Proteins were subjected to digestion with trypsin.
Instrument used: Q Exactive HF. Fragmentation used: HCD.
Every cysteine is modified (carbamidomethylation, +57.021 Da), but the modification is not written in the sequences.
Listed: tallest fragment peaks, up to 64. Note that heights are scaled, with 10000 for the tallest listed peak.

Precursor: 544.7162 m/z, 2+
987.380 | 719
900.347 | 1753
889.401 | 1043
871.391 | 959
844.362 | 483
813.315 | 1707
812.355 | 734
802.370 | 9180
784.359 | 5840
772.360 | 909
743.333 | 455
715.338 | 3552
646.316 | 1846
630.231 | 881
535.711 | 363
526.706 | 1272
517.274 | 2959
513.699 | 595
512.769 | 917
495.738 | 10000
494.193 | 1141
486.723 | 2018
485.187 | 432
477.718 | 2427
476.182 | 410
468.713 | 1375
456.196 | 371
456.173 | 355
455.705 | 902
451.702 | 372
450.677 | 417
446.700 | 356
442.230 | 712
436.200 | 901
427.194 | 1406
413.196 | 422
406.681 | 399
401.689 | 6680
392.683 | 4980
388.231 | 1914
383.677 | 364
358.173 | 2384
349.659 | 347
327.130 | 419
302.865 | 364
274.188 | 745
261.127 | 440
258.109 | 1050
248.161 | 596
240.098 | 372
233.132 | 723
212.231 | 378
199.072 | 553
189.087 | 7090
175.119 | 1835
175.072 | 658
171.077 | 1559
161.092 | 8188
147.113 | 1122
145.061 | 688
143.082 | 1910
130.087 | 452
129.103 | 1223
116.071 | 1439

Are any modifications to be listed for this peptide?
Yes, this peptide carries phosphorylation on S4.

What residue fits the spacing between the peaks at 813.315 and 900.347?
The two peaks differ by 87.032; this matches serine (S), residue mass 87.032.

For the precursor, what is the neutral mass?
In daltons, 1087.418, from (m/z − 1.00728) × 2.

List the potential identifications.
  TSSS(+79.97)EENVR | near certain, 99%

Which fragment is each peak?
175.119: y1 +R
274.188: y2 +V
388.231: y3 +N
517.274: y4 +E
646.316: y5 +E
813.315: y6 +S(+79.97)
900.347: y7 +S
450.677: y7^2
987.380: y8 +S
494.193: y8^2
189.087: b2 +TS
715.338: y6-H3PO4
358.173: y6-H3PO4^2
802.370: y7-H3PO4
401.689: y7-H3PO4^2
889.401: y8-H3PO4
485.187: y8-H2O^2
171.077: b2-H2O
258.109: b3-H2O
161.092: a2
535.711: prec-H2O^2
175.072: SS internal

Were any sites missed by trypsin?
There are none.